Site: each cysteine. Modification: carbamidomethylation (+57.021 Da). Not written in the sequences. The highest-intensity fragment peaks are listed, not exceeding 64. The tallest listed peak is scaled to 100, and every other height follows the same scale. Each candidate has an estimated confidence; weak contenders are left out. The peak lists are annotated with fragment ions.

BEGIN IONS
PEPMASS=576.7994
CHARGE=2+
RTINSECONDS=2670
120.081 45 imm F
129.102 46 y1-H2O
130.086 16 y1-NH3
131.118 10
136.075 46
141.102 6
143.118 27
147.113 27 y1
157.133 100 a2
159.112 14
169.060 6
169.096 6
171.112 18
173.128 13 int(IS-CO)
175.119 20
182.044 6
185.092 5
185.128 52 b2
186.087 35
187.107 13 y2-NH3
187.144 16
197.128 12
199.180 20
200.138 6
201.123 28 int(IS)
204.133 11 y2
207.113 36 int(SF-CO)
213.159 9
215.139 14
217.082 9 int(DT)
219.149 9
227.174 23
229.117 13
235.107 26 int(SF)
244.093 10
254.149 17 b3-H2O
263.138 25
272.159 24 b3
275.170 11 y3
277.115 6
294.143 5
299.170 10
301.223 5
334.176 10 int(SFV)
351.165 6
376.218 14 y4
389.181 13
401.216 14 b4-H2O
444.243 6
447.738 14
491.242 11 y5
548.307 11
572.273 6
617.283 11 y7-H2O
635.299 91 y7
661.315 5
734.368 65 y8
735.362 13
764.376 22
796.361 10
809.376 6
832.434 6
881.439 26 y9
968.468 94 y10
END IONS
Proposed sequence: AISFVGSDTAGK
Conf.: confident
Theoretical neutral mass: 1151.5823 Da
Precursor error: +1.7 ppm
Share of listed intensity explained: 62%
Source protein: methylmalonate-semialdehyde dehydrogenase (CoA acylating) (Aldh6a1, A0A2B4SDV5)
Protein positions: 251-262
Precursor neutral mass: 1151.584 Da
Order not shown by the fragments: A1-I2, G6-S7

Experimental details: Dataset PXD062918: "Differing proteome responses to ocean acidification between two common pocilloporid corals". Sample origin: Stylophora pistillata. Enzyme: trypsin. The fragmentation method was HCD.